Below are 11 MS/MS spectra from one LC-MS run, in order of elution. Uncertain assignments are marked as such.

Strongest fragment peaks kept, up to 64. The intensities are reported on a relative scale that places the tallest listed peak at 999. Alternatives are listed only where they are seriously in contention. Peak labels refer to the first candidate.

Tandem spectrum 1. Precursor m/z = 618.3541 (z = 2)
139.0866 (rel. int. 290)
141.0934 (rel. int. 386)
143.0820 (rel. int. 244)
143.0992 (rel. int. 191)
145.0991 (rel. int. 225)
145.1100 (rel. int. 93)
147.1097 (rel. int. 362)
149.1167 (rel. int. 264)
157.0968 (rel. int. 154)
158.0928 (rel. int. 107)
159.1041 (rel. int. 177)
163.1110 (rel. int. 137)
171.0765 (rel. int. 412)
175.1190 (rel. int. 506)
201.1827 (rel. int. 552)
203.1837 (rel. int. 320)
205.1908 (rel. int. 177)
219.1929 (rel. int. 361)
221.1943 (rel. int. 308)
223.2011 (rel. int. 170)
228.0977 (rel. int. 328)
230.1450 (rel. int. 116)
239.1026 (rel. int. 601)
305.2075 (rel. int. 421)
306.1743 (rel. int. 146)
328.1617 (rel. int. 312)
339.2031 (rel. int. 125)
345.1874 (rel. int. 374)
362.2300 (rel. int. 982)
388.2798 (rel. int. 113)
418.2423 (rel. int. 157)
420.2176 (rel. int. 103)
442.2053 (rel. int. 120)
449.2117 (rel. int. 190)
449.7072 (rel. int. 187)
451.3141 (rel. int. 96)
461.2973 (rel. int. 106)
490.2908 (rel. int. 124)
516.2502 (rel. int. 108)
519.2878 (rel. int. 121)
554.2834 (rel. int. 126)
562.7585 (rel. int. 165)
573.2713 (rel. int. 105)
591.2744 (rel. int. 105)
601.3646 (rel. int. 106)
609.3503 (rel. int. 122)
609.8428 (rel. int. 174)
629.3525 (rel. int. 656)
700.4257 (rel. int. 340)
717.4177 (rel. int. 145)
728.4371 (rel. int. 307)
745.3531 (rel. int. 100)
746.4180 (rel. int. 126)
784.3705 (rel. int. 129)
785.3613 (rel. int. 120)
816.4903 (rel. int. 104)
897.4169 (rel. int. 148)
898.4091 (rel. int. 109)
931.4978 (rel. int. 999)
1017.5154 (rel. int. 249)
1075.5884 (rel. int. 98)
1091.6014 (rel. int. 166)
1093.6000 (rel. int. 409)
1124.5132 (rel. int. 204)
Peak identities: y1-NH3 (158.09), y1 (175.12), b1 (362.23), y4 (420.22), b2 (490.29), y5 (519.29), precursor-H2O(2+) (609.35), precursor-NH3(2+) (609.84), b4 (717.42), y7 (746.42), b5 (816.49)
Hits:
1. (itraq8)-GQQVVSSAR	more likely than not
Neutral mass: 1234.694 Da

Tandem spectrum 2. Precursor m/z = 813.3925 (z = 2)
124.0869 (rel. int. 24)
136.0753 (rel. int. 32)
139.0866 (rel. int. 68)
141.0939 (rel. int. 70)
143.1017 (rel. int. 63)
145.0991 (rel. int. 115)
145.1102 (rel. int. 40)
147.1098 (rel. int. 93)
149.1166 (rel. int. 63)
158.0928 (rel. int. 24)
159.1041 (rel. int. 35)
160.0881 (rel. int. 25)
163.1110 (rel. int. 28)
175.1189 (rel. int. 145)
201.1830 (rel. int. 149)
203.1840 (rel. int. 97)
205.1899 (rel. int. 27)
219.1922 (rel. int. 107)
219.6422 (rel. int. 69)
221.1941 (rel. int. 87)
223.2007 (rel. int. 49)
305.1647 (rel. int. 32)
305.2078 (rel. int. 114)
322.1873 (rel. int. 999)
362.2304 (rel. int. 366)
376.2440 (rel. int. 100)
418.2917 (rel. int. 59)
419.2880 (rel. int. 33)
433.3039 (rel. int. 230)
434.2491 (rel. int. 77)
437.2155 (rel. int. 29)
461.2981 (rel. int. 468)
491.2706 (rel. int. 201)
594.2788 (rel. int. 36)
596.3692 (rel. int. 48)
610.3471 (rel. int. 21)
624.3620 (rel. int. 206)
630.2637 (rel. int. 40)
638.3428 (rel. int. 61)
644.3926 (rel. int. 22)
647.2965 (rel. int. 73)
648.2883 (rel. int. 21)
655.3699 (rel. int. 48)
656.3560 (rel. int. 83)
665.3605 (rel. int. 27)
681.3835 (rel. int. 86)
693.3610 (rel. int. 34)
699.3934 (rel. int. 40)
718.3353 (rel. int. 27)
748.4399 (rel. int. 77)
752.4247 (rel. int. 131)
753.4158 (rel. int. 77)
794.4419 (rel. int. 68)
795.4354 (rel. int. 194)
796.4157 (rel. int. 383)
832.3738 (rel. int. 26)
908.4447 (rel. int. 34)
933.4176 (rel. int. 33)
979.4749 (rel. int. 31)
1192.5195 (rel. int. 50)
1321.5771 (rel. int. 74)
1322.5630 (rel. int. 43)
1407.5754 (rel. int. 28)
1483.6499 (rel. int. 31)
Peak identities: y1-NH3 (158.09), y1 (175.12), b1 (434.25), b2 (594.28), y6-NH3 (630.26), y6 (647.30), a3 (665.36), b3 (693.36), y7 (718.34), y8 (832.37), b5 (908.44), y9 (933.42), b6 (979.47), y11 (1192.52)
Hits:
1. (itraq8)-EC(cam)VTNAPGSAC(cam)R	highly likely
Explained intensity: 10%
Cleavages seen: 7 of 11
Protein match: Basement membrane-specific heparan sulfate proteoglycan core protein (C7M84_024880, A0A3R7MHL2)
Neutral mass: 1624.770 Da
Residues the ladder does not order: P7-C11

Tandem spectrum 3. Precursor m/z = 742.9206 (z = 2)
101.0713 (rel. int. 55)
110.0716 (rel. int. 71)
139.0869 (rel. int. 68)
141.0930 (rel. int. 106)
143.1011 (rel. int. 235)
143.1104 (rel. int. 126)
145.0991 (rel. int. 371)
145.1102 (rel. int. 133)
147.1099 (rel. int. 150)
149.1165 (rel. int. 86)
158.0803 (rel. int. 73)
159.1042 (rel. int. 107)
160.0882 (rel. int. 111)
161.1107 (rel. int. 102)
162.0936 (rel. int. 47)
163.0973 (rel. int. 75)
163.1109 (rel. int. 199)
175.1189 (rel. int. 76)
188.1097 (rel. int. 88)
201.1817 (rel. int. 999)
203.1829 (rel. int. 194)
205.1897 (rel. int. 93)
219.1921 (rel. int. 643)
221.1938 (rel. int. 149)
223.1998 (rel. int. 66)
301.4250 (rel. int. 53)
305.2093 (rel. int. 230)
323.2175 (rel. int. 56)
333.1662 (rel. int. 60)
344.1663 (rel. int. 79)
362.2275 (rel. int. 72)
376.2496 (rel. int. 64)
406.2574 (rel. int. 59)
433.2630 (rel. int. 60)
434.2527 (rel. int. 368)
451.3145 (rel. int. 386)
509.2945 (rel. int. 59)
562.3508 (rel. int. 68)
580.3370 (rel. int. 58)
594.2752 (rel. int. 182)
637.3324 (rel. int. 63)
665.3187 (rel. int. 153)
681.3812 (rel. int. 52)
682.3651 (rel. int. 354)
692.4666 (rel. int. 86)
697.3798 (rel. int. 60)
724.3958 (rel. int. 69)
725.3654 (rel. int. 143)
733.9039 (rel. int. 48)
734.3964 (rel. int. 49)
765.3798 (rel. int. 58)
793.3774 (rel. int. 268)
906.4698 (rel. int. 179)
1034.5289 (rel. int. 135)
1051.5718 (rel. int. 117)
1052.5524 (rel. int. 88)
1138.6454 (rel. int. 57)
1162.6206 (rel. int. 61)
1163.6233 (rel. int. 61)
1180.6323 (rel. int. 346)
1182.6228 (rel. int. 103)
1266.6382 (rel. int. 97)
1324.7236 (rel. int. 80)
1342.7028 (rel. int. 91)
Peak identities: immonium Q (101.07), intact tag (305.21), a1 (406.26), b1 (434.25), y1 (451.31), y2-NH3 (562.35), b2 (594.28), a3 (637.33), b3 (665.32), y3 (692.47), precursor-H2O(2+) (733.90), precursor-NH3(2+) (734.40), a4 (765.38), b4 (793.38), b5 (906.47), b6 (1034.53), y6 (1051.57)
Hits:
1. (itraq8)-EC(cam)AQLQK(itraq8)	about even
Neutral mass: 1483.827 Da

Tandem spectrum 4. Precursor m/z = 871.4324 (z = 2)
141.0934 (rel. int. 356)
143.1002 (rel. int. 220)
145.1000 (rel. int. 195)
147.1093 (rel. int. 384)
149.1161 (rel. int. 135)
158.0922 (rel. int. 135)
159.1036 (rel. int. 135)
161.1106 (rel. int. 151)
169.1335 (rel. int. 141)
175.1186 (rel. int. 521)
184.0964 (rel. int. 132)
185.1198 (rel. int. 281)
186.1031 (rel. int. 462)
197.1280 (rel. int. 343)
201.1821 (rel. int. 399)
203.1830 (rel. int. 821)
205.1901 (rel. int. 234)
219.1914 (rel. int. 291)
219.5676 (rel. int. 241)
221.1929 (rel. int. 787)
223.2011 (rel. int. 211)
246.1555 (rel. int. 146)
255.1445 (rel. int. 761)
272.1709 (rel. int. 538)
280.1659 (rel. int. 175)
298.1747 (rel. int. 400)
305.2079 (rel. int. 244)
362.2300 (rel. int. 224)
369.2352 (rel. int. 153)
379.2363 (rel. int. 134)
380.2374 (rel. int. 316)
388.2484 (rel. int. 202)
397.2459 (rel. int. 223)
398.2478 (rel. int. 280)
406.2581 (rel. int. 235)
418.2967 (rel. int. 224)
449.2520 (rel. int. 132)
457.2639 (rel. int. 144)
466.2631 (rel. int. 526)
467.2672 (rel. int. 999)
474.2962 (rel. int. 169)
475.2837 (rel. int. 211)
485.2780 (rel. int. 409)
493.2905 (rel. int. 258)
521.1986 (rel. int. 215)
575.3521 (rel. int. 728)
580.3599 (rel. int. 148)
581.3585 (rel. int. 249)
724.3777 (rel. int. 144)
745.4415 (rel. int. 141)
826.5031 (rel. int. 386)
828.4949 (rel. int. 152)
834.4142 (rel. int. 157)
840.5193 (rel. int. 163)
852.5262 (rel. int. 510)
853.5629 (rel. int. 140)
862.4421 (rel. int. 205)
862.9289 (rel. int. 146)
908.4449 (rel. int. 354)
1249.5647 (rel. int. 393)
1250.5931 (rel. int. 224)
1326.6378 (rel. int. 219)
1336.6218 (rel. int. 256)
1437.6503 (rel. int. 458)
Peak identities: y1-NH3 (158.09), y1 (175.12), b1 (406.26), y4 (474.30), b2-H2O (475.28), b2 (493.29), y5 (575.35), b5 (834.41), precursor-NH3(2+) (862.93), y8 (908.44), y11 (1249.56), y12 (1336.62)
Hits:
1. (itraq8)-TSPEDMSDTLSVR	highly likely
Explained intensity: 19%
Cleavages seen: 6 of 12
Protein match: Putative UHRF1-binding protein 1-like isoform X3 (C7M84_011099, A0A423T285)
Neutral mass: 1740.850 Da
Residues the ladder does not order: P3-D5, M6-D8, L10-V12

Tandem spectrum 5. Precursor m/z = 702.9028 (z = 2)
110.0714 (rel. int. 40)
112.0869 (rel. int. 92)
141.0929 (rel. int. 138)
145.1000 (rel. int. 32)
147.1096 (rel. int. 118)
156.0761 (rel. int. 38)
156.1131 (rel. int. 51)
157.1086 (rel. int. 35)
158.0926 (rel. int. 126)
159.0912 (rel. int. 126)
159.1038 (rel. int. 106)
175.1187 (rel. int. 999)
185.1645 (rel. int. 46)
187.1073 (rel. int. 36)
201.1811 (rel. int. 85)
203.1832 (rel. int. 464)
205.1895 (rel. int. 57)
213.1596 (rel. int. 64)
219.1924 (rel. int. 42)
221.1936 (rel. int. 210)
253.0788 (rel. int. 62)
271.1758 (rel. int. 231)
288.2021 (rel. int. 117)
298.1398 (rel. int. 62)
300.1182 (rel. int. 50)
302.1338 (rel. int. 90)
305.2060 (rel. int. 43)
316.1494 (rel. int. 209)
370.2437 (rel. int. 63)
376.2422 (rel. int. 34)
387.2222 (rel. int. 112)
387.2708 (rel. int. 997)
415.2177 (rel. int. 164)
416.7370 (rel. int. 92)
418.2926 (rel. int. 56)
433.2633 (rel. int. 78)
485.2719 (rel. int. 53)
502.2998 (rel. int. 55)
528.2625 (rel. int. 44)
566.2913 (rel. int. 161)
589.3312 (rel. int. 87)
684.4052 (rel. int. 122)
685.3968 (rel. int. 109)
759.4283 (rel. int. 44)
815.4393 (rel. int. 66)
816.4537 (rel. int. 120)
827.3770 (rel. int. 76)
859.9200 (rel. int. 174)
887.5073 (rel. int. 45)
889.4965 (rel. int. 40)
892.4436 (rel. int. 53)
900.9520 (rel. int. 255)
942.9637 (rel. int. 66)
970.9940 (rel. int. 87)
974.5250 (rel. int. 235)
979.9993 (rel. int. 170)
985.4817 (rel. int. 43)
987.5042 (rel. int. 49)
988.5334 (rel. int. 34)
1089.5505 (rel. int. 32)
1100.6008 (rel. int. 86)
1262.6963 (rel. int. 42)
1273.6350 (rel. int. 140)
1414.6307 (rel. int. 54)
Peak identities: immonium R-NH3 (112.09), y1-H2O (157.11), y1-NH3 (158.09), y1 (175.12), b1 (418.29), b5 (889.50), y8 (987.50)
Hits:
1. (itraq8)-LENVEVIER	less likely
Neutral mass: 1403.791 Da

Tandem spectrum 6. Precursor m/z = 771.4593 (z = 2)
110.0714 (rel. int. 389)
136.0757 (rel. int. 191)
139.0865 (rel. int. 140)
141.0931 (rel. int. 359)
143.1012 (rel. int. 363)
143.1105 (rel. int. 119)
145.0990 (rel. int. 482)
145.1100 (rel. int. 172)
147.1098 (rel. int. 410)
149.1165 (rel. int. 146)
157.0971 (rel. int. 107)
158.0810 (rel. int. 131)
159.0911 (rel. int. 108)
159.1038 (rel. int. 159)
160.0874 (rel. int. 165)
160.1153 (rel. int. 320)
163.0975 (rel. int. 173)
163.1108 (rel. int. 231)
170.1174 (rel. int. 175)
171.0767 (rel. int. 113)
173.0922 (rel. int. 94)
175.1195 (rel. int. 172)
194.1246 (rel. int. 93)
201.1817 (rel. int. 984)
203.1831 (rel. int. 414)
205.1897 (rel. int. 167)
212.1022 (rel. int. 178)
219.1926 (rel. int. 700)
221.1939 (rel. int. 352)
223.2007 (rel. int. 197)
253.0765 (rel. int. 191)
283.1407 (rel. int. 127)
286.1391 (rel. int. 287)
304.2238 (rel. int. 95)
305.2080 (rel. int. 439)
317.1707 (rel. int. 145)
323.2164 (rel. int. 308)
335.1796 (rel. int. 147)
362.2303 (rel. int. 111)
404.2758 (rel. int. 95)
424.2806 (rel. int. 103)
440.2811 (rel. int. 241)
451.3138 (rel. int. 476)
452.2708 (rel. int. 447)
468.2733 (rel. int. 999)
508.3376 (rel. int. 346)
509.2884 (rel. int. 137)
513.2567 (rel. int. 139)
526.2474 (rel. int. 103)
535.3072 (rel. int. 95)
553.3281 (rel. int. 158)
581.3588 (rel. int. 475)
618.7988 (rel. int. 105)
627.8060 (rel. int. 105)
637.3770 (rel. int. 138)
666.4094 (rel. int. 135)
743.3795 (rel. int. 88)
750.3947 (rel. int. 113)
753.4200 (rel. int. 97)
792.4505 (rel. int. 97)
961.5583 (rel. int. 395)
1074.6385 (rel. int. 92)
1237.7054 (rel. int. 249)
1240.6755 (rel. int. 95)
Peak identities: immonium Y (136.08), intact tag (305.21), a1 (440.28), y1 (451.31), b1 (468.27), y2 (508.34), b2 (581.36), y3 (637.38), b4 (792.45), y6 (961.56), y7 (1074.64)
Hits:
1. (itraq8)-YLPNIEGK(itraq8)	more likely than not
Neutral mass: 1540.904 Da

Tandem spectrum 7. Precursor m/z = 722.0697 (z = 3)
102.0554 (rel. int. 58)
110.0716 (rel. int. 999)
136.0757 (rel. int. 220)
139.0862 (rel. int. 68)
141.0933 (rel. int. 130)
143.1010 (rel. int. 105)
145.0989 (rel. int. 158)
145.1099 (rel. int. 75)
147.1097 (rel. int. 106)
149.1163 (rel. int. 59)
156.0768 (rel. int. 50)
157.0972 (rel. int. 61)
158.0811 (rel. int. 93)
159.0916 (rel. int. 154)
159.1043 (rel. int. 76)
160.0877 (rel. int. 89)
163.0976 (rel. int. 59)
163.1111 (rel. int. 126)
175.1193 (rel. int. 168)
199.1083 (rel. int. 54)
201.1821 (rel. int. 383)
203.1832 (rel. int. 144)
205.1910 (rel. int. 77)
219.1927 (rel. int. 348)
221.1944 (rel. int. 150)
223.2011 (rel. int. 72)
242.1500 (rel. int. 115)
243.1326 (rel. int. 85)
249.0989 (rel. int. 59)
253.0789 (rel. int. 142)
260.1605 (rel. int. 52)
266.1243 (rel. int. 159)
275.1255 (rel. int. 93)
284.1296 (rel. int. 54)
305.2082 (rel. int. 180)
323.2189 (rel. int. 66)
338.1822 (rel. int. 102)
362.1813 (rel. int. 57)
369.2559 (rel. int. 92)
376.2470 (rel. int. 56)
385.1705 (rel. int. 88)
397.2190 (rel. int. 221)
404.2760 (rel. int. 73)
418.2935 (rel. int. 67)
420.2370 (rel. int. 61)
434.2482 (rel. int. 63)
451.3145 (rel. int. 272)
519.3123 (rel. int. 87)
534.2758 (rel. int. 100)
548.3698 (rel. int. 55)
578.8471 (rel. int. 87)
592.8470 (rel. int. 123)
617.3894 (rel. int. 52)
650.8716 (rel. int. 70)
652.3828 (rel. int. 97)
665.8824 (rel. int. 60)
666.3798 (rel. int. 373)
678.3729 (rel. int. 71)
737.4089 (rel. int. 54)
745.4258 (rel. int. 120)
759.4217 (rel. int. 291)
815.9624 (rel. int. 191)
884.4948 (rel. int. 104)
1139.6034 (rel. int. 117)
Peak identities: none made
Hits: none found
Neutral mass: 2163.187 Da

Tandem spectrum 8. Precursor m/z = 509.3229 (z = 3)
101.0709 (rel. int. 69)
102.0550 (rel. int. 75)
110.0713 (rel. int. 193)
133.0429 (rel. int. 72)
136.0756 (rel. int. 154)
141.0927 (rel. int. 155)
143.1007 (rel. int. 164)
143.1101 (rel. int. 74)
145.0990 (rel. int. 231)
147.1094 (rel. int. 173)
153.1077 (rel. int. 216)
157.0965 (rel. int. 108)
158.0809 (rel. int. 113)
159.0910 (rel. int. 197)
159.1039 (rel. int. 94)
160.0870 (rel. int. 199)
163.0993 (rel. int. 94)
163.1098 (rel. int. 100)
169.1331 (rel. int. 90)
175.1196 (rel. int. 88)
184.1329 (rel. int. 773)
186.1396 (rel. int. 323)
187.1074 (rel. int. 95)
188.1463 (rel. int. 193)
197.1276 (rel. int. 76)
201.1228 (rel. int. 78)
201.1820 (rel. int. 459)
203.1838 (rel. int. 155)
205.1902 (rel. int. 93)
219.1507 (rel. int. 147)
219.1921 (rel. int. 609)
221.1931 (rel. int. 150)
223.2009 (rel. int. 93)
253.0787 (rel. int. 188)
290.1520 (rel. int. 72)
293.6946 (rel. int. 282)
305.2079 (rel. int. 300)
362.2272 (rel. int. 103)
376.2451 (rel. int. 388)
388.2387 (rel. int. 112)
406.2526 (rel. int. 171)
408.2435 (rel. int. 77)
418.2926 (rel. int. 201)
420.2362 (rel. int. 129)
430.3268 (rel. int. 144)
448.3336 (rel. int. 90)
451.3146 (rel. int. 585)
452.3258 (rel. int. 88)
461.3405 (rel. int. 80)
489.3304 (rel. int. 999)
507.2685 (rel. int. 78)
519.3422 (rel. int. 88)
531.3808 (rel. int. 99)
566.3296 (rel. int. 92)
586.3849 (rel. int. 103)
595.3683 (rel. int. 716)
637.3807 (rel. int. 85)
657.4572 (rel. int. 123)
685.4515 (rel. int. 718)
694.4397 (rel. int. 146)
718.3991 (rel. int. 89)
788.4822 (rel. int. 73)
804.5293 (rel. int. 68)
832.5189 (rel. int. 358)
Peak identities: b1 (376.25), y1 (451.31), a2 (461.34), b2 (489.33), b3 (586.38), y3 (595.37), a4 (657.46), b4 (685.45), y4 (694.44), a5 (804.53), b5 (832.52)
Hits:
1. (itraq8)-ALPVFVSGK(itraq8)	highly likely
Explained intensity: 34%
Cleavages seen: 7 of 8
Protein match: Very long-chain fatty acid transport protein (FATP, A0A343CWX5)
Neutral mass: 1524.947 Da
Residues the ladder does not order: S7-G8

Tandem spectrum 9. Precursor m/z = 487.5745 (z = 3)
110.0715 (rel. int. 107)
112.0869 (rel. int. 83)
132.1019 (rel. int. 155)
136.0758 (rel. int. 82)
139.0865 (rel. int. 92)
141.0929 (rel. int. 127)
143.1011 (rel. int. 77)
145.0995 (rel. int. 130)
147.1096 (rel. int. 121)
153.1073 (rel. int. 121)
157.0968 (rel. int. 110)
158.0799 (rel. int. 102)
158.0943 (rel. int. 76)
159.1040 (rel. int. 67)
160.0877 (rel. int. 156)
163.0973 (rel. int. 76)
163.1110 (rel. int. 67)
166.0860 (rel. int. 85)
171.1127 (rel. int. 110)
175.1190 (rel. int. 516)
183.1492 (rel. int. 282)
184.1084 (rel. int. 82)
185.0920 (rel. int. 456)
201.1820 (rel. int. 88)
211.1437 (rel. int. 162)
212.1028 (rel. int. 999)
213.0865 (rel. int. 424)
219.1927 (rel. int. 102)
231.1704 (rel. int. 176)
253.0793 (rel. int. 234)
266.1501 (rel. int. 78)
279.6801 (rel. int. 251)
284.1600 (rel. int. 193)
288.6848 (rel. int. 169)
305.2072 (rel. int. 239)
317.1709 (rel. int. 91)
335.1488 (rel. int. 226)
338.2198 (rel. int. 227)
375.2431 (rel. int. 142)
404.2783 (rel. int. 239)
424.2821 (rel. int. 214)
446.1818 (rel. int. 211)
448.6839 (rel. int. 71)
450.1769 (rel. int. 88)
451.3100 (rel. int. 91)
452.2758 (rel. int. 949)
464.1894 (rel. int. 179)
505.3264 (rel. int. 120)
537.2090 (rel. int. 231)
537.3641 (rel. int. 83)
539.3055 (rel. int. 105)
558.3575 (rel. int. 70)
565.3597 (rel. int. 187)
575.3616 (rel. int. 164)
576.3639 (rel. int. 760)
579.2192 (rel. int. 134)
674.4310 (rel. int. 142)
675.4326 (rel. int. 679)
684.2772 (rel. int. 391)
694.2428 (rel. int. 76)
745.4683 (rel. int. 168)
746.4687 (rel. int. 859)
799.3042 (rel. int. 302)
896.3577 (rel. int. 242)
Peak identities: immonium R-NH3 (112.09), y1-NH3 (158.09), y1 (175.12), a1 (424.28), y7(2+) (448.68), y3 (450.18), y4 (537.21), b2 (565.36), y5 (684.28), y6 (799.30), y7 (896.36)
Hits:
1. (itraq8)-FLPDFSC(cam)DR	almost certain
Explained intensity: 17%
Cleavages seen: 6 of 8
Protein match: Protein mesh (C7M84_003489, A0A423TMW9)
Neutral mass: 1459.702 Da
Residues the ladder does not order: F1-L2, C7-D8

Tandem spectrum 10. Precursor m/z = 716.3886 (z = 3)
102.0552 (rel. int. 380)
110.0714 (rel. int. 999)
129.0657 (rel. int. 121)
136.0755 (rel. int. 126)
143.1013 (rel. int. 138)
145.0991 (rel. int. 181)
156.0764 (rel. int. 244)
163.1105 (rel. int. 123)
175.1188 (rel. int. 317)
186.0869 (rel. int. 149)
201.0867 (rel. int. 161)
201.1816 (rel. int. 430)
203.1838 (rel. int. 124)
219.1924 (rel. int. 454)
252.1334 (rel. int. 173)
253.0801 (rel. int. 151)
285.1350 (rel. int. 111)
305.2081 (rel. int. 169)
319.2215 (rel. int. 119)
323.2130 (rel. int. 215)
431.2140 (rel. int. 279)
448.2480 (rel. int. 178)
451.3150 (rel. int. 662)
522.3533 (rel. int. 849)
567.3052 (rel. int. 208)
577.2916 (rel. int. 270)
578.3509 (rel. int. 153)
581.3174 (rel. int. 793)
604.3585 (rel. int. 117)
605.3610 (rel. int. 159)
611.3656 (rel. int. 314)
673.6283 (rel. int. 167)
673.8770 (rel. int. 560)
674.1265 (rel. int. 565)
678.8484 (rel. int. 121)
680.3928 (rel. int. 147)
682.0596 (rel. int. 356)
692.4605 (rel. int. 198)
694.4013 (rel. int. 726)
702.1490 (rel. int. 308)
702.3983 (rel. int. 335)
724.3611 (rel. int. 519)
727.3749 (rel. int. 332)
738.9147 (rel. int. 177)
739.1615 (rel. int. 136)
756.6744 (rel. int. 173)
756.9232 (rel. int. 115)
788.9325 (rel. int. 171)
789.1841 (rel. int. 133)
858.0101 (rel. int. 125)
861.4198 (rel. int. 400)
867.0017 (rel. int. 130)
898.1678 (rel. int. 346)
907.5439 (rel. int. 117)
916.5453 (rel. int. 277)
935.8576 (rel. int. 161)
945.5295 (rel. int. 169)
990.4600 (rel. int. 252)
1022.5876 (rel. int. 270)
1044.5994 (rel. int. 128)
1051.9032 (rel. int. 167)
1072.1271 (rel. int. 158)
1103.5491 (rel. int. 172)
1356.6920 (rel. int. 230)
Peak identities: immonium E (102.06), immonium H (110.07), immonium Y (136.08), y1 (175.12), int PPG (252.13), y7(2+) (431.21), y4 (448.25), y5 (577.29), y12(2+) (678.85), y6 (724.36), y13(2+) (727.37), y7 (861.42), y8 (990.46), y9 (1103.55), y12 (1356.69)
Hits:
1. (itraq8)-YLLPPGVLEHFETATR	highly likely
Explained intensity: 28%
Cleavages seen: 9 of 15
Neutral mass: 2146.144 Da
Residues the ladder does not order: Y1-L3, P5-V7, T13-T15

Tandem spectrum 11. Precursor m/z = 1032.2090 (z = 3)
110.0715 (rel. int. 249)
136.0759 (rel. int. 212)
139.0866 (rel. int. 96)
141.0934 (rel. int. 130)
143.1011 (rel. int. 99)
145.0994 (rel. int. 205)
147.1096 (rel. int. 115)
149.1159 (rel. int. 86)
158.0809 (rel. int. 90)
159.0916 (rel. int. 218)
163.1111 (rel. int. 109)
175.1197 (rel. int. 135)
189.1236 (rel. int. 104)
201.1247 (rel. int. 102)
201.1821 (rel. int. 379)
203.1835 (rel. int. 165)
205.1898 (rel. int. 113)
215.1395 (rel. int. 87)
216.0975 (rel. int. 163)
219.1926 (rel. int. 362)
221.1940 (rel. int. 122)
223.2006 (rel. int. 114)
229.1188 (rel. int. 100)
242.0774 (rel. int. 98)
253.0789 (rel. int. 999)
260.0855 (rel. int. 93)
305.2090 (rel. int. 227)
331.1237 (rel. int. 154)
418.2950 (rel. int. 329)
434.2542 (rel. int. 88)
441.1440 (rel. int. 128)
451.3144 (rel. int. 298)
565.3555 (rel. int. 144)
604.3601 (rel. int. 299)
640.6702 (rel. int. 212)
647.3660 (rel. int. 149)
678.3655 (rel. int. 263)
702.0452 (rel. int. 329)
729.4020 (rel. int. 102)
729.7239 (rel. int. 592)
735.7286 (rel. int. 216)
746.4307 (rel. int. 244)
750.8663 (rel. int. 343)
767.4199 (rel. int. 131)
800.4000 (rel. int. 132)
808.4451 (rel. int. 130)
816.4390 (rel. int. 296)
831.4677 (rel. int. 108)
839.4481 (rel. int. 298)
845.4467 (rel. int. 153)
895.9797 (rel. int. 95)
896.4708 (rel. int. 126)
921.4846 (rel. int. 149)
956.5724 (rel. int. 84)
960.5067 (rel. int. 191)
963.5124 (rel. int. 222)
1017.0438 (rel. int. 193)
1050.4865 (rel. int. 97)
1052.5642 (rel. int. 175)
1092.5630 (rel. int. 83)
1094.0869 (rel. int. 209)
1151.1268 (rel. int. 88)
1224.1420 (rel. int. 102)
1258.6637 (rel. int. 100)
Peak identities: none made
Hits: not identified
Neutral mass: 3093.605 Da

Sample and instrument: Species sampled: Penaeus vannamei. Digestion enzyme: trypsin. Instrument | Q Exactive HF.